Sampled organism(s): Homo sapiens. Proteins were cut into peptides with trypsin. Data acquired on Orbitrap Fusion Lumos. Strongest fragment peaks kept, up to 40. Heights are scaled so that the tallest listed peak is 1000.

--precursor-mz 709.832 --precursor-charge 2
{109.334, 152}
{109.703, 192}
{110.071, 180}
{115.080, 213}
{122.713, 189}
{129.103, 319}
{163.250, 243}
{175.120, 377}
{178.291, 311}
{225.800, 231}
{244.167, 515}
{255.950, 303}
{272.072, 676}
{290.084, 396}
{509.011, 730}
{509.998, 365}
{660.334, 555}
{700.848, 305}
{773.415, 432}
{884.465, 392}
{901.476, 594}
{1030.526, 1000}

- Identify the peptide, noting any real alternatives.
  EC[+57.0215]VEQLQLEDR 99%

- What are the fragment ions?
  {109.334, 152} [n/a]
{109.703, 192} [n/a]
{110.071, 180} [n/a]
{115.080, 213} [n/a]
{122.713, 189} [n/a]
{129.103, 319} [n/a]
{163.250, 243} [n/a]
{175.120, 377} [y1]
{178.291, 311} [n/a]
{225.800, 231} [n/a]
{244.167, 515} [n/a]
{255.950, 303} [n/a]
{272.072, 676} [b2-H2O]
{290.084, 396} [b2]
{509.011, 730} [n/a]
{509.998, 365} [n/a]
{660.334, 555} [y5]
{700.848, 305} [n/a]
{773.415, 432} [y6]
{884.465, 392} [y7-NH3]
{901.476, 594} [y7]
{1030.526, 1000} [y8]

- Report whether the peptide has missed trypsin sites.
  No missed sites.

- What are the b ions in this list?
  b2.

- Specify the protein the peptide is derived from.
  Zinc finger protein 106 (ZNF106, Q9H2Y7), residues 1607 to 1617.

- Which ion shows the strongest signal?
  m/z 1030.526 is due to y8, that is, the last 8 residues (EQLQLEDR), charge 1+.